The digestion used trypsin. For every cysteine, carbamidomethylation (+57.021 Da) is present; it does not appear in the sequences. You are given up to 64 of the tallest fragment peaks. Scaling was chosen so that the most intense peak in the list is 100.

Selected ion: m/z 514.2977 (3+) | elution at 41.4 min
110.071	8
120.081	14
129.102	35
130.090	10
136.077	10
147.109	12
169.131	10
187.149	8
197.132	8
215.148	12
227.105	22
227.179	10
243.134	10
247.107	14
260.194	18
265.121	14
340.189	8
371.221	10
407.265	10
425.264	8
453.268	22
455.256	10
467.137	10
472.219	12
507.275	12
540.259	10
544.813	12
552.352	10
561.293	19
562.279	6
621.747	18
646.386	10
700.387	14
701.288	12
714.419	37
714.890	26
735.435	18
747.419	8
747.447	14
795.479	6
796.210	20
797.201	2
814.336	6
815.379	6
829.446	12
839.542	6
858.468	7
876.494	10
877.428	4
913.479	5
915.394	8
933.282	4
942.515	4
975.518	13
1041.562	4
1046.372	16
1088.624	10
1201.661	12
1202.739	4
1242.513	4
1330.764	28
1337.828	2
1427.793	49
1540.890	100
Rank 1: LPEILVETKEEIK
How sure: secure, 99%
Mods: none; Intensity explained: 25%; Bonds covered: 8 of 12; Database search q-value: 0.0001; Neutral mass: 1539.871 Da
Matched peaks:
110.071	8 [unassigned]
120.081	14 [unassigned]
129.102	35 [y1-H2O]
130.090	10 [unassigned]
136.077	10 [unassigned]
147.109	12 [unassigned]
169.131	10 [unassigned]
187.149	8 [unassigned]
197.132	8 [unassigned]
215.148	12 [unassigned]
227.105	22 [unassigned]
227.179	10 [unassigned]
243.134	10 [unassigned]
247.107	14 [unassigned]
260.194	18 [y2]
265.121	14 [unassigned]
340.189	8 [b3]
371.221	10 [unassigned]
407.265	10 [unassigned]
425.264	8 [unassigned]
453.268	22 [b4]
455.256	10 [unassigned]
467.137	10 [unassigned]
472.219	12 [unassigned]
507.275	12 [unassigned]
540.259	10 [unassigned]
544.813	12 [y9^2]
552.352	10 [unassigned]
561.293	19 [unassigned]
562.279	6 [unassigned]
621.747	18 [unassigned]
646.386	10 [y5]
700.387	14 [unassigned]
701.288	12 [unassigned]
714.419	37 [unassigned]
714.890	26 [unassigned]
735.435	18 [unassigned]
747.419	8 [y6]
747.447	14 [unassigned]
795.479	6 [unassigned]
796.210	20 [unassigned]
797.201	2 [unassigned]
814.336	6 [unassigned]
815.379	6 [unassigned]
829.446	12 [unassigned]
839.542	6 [unassigned]
858.468	7 [y7-H2O]
876.494	10 [unassigned]
877.428	4 [unassigned]
913.479	5 [unassigned]
915.394	8 [unassigned]
933.282	4 [unassigned]
942.515	4 [unassigned]
975.518	13 [y8]
1041.562	4 [unassigned]
1046.372	16 [unassigned]
1088.624	10 [y9]
1201.661	12 [unassigned]
1202.739	4 [unassigned]
1242.513	4 [unassigned]
1330.764	28 [y11]
1337.828	2 [unassigned]
1427.793	49 [y12]
1540.890	100 [unassigned]